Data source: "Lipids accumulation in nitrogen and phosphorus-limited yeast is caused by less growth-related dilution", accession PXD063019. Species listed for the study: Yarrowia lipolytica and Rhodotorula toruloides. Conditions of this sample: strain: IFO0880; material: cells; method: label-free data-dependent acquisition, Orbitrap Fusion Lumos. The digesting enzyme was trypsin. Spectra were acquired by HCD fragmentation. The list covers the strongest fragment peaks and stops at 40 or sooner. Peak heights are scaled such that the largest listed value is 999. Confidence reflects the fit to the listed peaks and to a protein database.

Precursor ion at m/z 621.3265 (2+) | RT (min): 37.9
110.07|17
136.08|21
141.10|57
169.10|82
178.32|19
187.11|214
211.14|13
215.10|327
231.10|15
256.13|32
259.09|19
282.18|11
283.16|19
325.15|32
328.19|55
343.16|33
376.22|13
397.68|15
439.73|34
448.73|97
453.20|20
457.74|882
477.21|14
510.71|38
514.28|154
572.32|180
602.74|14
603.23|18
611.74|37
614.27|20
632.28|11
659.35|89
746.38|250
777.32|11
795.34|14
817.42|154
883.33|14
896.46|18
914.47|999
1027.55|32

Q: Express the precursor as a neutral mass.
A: From (m/z − 1.00728) × 2 we get 1240.638 Da.

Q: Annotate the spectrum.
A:
- 572.32: y6
- 659.35: y7
- 746.38: y8
- 817.42: y9
- 914.47: y10
- 457.74: y10++
- 1027.55: y11
- 514.28: y11++
- 215.10: b2
- 328.19: b3
- 896.46: y10-H2O
- 448.73: y10-H2O++
- 187.11: a2
- 141.10: int PA-CO
- 169.10: int PA
- 211.14: int LP
- 256.13: int PAS
- 282.18: int LPA
- 343.16: int PASS

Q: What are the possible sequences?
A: DVLPASSPAGATR [0.99]

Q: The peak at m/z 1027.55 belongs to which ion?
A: The ion observed at m/z 1027.55 is y11. It represents the last 11 residues (LPASSPAGATR), charge 1+.